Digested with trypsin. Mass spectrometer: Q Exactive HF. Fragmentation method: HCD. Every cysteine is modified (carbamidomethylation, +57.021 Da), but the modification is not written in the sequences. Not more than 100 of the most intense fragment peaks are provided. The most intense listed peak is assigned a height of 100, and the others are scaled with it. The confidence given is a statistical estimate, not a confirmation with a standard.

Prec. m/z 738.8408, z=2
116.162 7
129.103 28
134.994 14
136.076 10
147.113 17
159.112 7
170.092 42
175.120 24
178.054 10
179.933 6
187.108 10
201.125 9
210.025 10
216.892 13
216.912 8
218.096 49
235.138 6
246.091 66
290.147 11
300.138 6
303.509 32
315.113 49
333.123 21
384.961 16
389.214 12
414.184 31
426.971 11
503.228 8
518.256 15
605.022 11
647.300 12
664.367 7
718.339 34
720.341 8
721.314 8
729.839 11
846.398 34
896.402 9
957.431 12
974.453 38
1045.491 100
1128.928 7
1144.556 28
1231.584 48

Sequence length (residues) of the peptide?
Residue count: 13.

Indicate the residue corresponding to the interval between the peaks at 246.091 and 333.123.
The residue mass of serine (S) is 87.032, which matches the gap of 87.032.

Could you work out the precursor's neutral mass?
(m/z − 1.00728) × 2 = 1475.667 Da.

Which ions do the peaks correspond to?
175.120 [y1 +R], 290.147 [y2 +D], 389.214 [y3 +V], 518.256 [y4 +E], 647.300 [y5 +E], 718.339 [y6 +A], 846.398 [y7 +Q], 974.453 [y8 +Q], 1045.491 [y9 +A], 1144.556 [y10 +V], 1231.584 [y11 +S], 246.091 [b2 +NM], 333.123 [b3 +S], 503.228 [b5 +VA], 957.431 [y8-NH3], 315.113 [b3-H2O], 414.184 [b4-H2O], 218.096 [a2], 729.839 [parent-H2O^2], 159.112 [internal-SV-CO], 187.108 [internal-SV]

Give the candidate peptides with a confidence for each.
  NMSVAQQAEEVDR (prob. 99%)

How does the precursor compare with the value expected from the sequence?
The mass error is -0.3 ppm, as the calculated m/z is 738.8410.